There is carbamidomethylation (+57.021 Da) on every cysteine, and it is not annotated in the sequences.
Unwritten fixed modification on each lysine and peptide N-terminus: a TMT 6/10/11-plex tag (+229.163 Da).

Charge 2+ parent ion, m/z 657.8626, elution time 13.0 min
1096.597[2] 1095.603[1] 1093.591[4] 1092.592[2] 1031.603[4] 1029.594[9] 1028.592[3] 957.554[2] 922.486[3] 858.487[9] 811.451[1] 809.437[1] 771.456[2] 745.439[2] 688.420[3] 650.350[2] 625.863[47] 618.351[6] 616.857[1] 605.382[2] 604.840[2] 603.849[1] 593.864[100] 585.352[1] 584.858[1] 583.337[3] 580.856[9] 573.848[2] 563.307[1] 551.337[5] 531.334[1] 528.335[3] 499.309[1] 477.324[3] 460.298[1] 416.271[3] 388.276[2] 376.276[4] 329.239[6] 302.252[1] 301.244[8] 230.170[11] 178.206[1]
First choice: VSM[Oxidation]M[Oxidation]QTK, fairly high
Mods: oxidation on M3 and oxidation on M4
Elemental formula: C49[13C]8H101N11[15N]2O17S2
Monoisotopic mass: 1313.7089 Da
Precursor error: +1.3 ppm
Explained intensity: 34%
Bond coverage: 6 of 6
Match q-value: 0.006
Source protein: Serpin domain-containing protein (SERPIND1, A0ABI8AET7)
Residues the ladder does not order: none
Assigned peaks:
intact tag: 230.170
a1: 301.244
b1: 329.239
y1: 376.276
a2: 388.276
b2: 416.271
y2-NH3: 460.298
y2: 477.324
b3-CH4SO: 499.309
b3: 563.307
y3: 605.382
precursor-CH4SO^2: 625.863
y4-CH4SO: 688.420
y6-CH4SO: 922.486

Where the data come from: Sample origin: Felis catus. Cleaved with trypsin. Spectrometer: Orbitrap Fusion Lumos.